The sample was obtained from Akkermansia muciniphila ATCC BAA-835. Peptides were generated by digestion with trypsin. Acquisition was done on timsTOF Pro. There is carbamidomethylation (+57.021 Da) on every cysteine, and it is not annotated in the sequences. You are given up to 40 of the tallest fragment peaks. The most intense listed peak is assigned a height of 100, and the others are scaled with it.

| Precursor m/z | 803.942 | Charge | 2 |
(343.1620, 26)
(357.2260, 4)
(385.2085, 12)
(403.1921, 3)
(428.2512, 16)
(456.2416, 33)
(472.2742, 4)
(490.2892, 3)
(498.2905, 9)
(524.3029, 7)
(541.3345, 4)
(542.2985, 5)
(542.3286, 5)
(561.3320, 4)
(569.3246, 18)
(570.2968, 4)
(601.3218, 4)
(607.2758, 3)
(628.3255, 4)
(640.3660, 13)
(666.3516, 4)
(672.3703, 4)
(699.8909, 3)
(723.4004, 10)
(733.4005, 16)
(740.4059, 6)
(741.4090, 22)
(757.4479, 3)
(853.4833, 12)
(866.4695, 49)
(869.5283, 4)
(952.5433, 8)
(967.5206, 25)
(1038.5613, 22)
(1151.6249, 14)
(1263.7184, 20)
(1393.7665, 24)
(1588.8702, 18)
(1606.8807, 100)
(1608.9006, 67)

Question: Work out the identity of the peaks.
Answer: b4 = 343.16, AAEL internal = 385.21, a5 = 428.25, b5 = 456.24, y4-H2O = 472.27, y4 = 490.29, a6 = 541.33, y5 = 561.33, b6 = 569.32, b7 = 640.37, b8-H2O = 723.40, b8 = 741.41, y8 = 866.47, y9 = 967.52, y10 = 1038.56, y11 = 1151.62, y13 = 1393.77, p = 1606.88

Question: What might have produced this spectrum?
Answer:
* AAAELLATPHAAETLK: 99%

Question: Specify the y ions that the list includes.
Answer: y4, y5, y8, y9, y10, y11 and y13.